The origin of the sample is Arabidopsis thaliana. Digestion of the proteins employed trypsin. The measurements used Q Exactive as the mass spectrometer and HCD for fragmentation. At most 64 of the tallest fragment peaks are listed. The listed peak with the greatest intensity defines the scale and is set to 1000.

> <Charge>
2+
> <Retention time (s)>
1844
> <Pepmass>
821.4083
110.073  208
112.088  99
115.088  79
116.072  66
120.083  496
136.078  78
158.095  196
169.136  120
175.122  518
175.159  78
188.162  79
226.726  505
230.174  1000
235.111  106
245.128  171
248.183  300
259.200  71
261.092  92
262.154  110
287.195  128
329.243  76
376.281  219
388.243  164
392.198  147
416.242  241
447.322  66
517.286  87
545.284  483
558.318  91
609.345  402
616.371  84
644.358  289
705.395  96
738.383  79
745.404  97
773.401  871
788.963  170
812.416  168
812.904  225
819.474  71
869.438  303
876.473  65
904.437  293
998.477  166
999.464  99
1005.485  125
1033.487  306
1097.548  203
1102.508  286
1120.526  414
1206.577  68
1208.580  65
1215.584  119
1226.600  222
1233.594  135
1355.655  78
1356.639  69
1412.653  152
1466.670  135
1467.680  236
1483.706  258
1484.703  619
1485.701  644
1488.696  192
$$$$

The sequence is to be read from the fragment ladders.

At charge 2+, a precursor m/z of 821.4083 gives a neutral mass of 1640.802 Da.

Stepping through the y ions from the C-terminus, beginning from water plus a proton (19.018):
y1 175.122: +156.104 = R
y2 262.154: +87.032 = S
y 609.345: +347.191 = an unread stretch
y 738.383: +129.038 = E
y 869.438: +131.055 = M
y 998.477: +129.039 = E
y 1097.548: +99.071 = V
y 1226.600: +129.052 = E
y 1355.655: +129.055 = E
MH+ - last y ion: 286.15 = G with the terminal +229.16

In the b series, reading runs from the N-terminus and begins at a proton (1.007):
b1 287.195: +286.188 = G with the terminal +229.16
b2 416.242: +129.047 = E
b3 545.284: +129.042 = E
b4 644.358: +99.074 = V
b5 773.401: +129.043 = E
b6 904.437: +131.036 = M
b7 1033.487: +129.050 = E
b8 1120.526: +87.039 = S
b9 1233.594: +113.068 = L/I
b11 1467.680: +234.086 = a gap (could be A + Y, or F + S, or M(+15.99) + S, in either order)
From the final b ion to the full peptide (MH+, water subtracted): 156.12 = R

Between the cleavages of b 1233.594 and y 262.154, by the precursor mass: 147.07 = F

The assignment is (+229.16)-GEEVEMESLFSR, and calculation gives its mass as 1640.792 Da. Caveat: nothing in these steps tells L from I.

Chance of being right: 0.99
Interpreted peaks: 175.122 -> y1; 262.154 -> y2; 609.345 -> y5; 738.383 -> y6; 869.438 -> y7; 998.477 -> y8; 1097.548 -> y9; 1226.600 -> y10; 1355.655 -> y11; 287.195 -> b1; 416.242 -> b2; 545.284 -> b3; 644.358 -> b4; 773.401 -> b5; 904.437 -> b6; 1033.487 -> b7; 1120.526 -> b8; 1233.594 -> b9; 1467.680 -> b11; 158.095 -> y1-NH3; 245.128 -> y2-NH3; 392.198 -> y3-NH3; 1208.580 -> y10-H2O; 1102.508 -> b8-H2O; 1215.584 -> b9-H2O; 259.200 -> a1; 388.243 -> a2; 517.286 -> a3; 745.404 -> a5; 1005.485 -> a7; 812.416 -> prec-H2O++; 812.904 -> prec-NH3++; 235.111 -> internal FS; 261.092 -> internal EM; 112.088 -> immonium R-NH3; 120.083 -> immonium F; 230.174 -> whole tag; 999.464 -> y8 isotope; 1356.639 -> y11 isotope